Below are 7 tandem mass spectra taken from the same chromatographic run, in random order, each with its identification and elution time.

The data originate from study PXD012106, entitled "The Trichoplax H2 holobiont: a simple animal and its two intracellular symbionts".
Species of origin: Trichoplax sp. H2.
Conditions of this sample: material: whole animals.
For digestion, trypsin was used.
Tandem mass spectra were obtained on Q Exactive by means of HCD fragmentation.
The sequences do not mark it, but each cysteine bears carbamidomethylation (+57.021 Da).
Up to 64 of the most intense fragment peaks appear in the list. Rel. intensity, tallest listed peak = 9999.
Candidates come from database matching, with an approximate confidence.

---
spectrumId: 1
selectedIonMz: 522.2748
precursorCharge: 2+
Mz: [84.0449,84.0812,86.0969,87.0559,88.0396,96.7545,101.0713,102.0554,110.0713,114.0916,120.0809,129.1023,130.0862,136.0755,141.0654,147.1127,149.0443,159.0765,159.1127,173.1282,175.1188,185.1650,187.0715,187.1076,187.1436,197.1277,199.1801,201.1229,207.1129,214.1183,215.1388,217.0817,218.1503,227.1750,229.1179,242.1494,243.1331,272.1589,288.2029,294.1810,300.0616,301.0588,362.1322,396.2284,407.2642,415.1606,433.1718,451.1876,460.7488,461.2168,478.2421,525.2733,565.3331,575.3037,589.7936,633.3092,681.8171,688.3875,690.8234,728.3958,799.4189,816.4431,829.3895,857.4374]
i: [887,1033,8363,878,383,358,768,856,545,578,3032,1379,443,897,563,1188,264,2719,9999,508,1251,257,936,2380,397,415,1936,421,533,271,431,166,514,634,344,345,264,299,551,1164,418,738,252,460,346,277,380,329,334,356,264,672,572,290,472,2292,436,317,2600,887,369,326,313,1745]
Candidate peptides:
  SVEYSALFK [very strong]
Peak identities:
y1 147.1127
y2 294.1810
y3 407.2642
y5 565.3331
y6 728.3958
y7 857.4374
b2 187.1076
y1-H2O 129.1023
y1-NH3 130.0862
a2 159.1127
int SA-H2O 141.0654
int SA 159.0765
int VE-CO 201.1229
int VE 229.1179
int SAL 272.1589
imm. E-H2O 84.0449
imm. K-NH3 84.0812
imm. L/I 86.0969
imm. E 102.0554
imm. F 120.0809
imm. Y 136.0755
Retention time: 165.4 min

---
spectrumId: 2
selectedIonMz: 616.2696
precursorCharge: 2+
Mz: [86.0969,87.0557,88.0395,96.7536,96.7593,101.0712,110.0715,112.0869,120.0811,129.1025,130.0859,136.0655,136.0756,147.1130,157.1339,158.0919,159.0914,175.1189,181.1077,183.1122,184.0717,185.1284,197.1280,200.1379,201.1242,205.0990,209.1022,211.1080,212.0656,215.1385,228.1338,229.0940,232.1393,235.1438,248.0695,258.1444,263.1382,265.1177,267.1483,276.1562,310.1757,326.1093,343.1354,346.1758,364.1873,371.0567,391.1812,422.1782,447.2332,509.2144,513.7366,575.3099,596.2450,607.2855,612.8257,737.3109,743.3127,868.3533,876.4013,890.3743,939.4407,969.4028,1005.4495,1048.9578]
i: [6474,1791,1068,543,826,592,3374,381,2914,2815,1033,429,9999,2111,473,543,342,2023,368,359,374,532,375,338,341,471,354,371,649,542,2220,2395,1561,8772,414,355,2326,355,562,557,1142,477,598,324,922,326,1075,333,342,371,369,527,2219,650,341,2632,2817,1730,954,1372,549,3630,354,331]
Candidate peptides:
  VYTMSCVDEK [very strong]
Peak identities:
y1 147.1130
y2 276.1562
y3 391.1812
y6 737.3109
y7 868.3533
y8 969.4028
b2 263.1382
b3 364.1873
y1-H2O 129.1025
y1-NH3 130.0859
y2-H2O 258.1444
b3-H2O 346.1758
a2 235.1438
int SC 248.0695
int YT 265.1177
imm. D 88.0395
imm. Y 136.0756
Retention time: 85.2 min

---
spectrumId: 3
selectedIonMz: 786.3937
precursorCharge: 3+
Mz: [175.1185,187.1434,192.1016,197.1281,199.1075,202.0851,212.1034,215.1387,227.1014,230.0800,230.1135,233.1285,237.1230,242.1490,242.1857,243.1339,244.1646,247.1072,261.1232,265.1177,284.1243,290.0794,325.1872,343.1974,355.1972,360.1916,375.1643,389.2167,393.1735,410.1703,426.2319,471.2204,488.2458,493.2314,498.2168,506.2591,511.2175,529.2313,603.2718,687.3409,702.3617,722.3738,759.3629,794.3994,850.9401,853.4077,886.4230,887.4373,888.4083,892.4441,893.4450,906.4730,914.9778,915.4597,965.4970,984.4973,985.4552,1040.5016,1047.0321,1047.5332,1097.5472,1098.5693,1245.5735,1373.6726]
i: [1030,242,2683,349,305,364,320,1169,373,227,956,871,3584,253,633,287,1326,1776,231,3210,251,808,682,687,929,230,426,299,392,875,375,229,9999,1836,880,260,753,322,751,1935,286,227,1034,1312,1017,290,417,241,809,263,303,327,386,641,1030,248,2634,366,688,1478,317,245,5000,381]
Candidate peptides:
  YTYTQLTIKPYPEGVDPSER [very strong]
Peak identities:
y1 175.1185
y4 488.2458
y5 603.2718
y7 759.3629
y8 888.4083
y9 985.4552
y9²⁺ 493.2314
y11 1245.5735
y12 1373.6726
y12²⁺ 687.3409
y14²⁺ 794.3994
y15²⁺ 850.9401
y16²⁺ 914.9778
y17²⁺ 965.4970
y18²⁺ 1047.0321
y19²⁺ 1097.5472
b2 265.1177
b4 529.2313
b8 984.4973
y4-NH3 471.2204
y16-NH3²⁺ 906.4730
b2-H2O 247.1072
b3-H2O 410.1703
b4-H2O 511.2175
b7-H2O 853.4077
a2 237.1230
int LT-CO 187.1434
int LT-H2O 197.1281
int PE-CO 199.1075
int TQ-H2O 212.1034
int LT 215.1387
int PE 227.1014
int TQ 230.1135
int PY-CO 233.1285
int QL 242.1490
int IK 242.1857
int PY 261.1232
int PEG 284.1243
int TQL-H2O 325.1872
int TQL 343.1974
int YTQ-H2O 375.1643
int KPY 389.2167
int YTQ 393.1735
int PEGVD 498.2168
int YTQL 506.2591
y18²⁺ isotope 1047.5332
Retention time: 202.8 min

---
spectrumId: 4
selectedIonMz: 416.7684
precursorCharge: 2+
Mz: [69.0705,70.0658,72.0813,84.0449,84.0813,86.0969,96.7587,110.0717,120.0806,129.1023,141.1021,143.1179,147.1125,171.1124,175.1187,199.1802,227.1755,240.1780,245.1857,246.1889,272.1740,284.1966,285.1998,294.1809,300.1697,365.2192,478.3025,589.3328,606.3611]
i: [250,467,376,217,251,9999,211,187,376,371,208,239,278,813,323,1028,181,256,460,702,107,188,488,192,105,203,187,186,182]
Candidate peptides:
  ILQIAFK [very strong]
Peak identities:
y1 147.1125
y2 294.1809
y3 365.2192
y4 478.3025
y5 606.3611
b2 227.1755
y1-H2O 129.1023
y5-NH3 589.3328
a2 199.1802
imm. Q-NH3 84.0449
imm. K-NH3 84.0813
imm. L/I 86.0969
imm. F 120.0806
Retention time: 171.9 min

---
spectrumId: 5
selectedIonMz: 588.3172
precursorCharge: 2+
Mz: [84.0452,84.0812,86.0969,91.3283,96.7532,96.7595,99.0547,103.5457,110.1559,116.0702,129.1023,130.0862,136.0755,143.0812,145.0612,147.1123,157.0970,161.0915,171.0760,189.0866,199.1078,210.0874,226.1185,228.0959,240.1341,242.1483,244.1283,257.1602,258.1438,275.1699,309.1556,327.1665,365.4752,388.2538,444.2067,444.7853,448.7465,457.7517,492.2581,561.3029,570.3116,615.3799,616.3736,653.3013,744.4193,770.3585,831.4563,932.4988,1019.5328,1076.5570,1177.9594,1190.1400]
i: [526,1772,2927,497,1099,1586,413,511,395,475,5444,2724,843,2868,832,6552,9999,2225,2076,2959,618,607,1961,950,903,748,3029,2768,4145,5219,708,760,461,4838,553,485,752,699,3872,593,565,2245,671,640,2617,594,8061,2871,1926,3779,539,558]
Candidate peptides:
  VGSTSENIIQK [very strong]
Peak identities:
y1 147.1123
y2 275.1699
y3 388.2538
y5 615.3799
y6 744.4193
y7 831.4563
y8 932.4988
y9 1019.5328
y10 1076.5570
b2 157.0970
b3 244.1283
y1-NH3 130.0862
y2-H2O 257.1602
y2-NH3 258.1438
y8-H2O²⁺ 457.7517
b3-H2O 226.1185
b4-H2O 327.1665
b8-H2O 770.3585
a2 129.1023
int GS 145.0612
int ST-CO 161.0915
int ST-H2O 171.0760
int ST 189.0866
int IQ 242.1483
int SENI 444.2067
imm. E-H2O 84.0452
imm. K-NH3 84.0812
imm. L/I 86.0969
Retention time: 68.6 min

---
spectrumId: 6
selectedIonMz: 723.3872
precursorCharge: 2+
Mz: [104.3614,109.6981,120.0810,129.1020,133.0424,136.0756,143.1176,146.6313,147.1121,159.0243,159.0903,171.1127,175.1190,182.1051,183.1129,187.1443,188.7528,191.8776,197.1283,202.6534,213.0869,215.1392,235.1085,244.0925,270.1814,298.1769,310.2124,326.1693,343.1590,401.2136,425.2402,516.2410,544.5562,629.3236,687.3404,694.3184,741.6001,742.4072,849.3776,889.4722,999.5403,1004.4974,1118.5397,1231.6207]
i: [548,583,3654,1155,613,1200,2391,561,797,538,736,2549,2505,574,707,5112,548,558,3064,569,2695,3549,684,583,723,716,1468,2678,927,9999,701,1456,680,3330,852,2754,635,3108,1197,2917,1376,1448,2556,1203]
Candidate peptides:
  ITLNDFLIDPER [very strong]
Peak identities:
y1 175.1190
y3 401.2136
y4 516.2410
y5 629.3236
y6 742.4072
y7 889.4722
y8 1004.4974
y9 1118.5397
y10 1231.6207
b2 215.1392
b2-H2O 197.1283
b3-H2O 310.2124
b4-NH3 425.2402
b6-NH3 687.3404
a2 187.1443
int DP 213.0869
int IDP 326.1693
int LND 343.1590
imm. F 120.0810
Retention time: 302.5 min

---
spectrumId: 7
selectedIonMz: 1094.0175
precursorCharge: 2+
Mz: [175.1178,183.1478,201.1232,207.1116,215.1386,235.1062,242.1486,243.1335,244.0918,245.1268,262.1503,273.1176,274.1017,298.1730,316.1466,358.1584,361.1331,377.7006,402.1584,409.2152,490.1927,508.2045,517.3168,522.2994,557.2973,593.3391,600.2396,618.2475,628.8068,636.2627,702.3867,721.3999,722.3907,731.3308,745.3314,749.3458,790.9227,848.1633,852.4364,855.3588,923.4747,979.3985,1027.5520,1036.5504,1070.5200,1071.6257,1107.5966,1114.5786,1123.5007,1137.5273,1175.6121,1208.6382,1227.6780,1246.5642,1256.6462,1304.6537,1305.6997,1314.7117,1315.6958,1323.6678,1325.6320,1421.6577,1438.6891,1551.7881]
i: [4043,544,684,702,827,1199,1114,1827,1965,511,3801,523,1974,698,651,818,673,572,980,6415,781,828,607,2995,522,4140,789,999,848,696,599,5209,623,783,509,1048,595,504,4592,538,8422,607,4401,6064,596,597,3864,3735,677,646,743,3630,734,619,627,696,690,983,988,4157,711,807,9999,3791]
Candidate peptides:
  FSTGDQIDDTALAMQALFSR [strong]
Peak identities:
y1 175.1178
y2 262.1503
y3 409.2152
y4 522.2994
y5 593.3391
y6 721.3999
y7 852.4364
y8 923.4747
y9 1036.5504
y10 1107.5966
y11 1208.6382
y12 1323.6678
y13 1438.6891
y14 1551.7881
b2 235.1062
b5 508.2045
b6 636.2627
b7 749.3458
b9 979.3985
y2-NH3 245.1268
y13-NH3 1421.6577
b5-H2O 490.1927
b6-H2O 618.2475
b7-H2O 731.3308
b12-H2O 1246.5642
a2 207.1116
int QI 242.1486
int DQ 244.0918
int TGD 274.1017
int STGD 361.1331
int TGDQ 402.1584
Apparently also in the isolation window: SPLVDNFDLSSVSSVFSGGASLSPEVGQLAASR, 3+, precursor 1094.22. Ions: b3 298.1730, y7 702.3867, y10 1027.5520, y11 1114.5786
Retention time: 406.9 min